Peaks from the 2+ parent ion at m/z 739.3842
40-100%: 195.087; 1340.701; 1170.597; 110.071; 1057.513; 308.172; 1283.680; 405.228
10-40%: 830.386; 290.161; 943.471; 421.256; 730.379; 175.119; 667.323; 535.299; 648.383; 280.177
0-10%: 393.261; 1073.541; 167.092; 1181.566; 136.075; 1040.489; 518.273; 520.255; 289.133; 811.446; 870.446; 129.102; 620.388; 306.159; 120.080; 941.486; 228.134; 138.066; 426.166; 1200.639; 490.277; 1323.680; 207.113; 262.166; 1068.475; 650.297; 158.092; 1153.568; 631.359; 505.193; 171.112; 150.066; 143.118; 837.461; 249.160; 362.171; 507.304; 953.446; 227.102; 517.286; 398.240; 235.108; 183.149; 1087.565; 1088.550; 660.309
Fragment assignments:
175.12,y1
306.16,y2
405.23,y3
520.26,y4
667.32,y5
830.39,y6
943.47,y7
1057.51,y8
1170.60,y9
1283.68,y10
1340.70,y11
195.09,b2
308.17,b3
421.26,b4
535.30,b5
648.38,b6
811.45,b7
1073.54,b9
158.09,y1-NH3
289.13,y2-NH3
650.30,y5-NH3
1040.49,y8-NH3
1153.57,y9-NH3
1323.68,y11-NH3
290.16,b3-H2O
517.29,b5-H2O
518.27,b5-NH3
631.36,b6-NH3
941.49,b8-NH3
167.09,a2
280.18,a3
393.26,a4
507.30,a5
620.39,a6
730.38,precursor-H2O 2+
143.12,internal GI-CO
171.11,internal GI
228.13,internal IN
362.17,internal FDV
398.24,internal GIIN
426.17,internal YFD
110.07,immonium H
120.08,immonium F
136.08,immonium Y
Leading candidate: HGIINLYFDVMR, near certain, 99%
Formula: C68H104N18O17S | Calculated mass: 1476.7548 Da | Cleavages seen: 11 of 11 | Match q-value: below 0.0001 | Order not fixed by the main ion series: none

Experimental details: The material is from Prevotella intermedia ATCC 25611 = DSM 20706. Digested with trypsin. The peptides were measured on Orbitrap Fusion Lumos.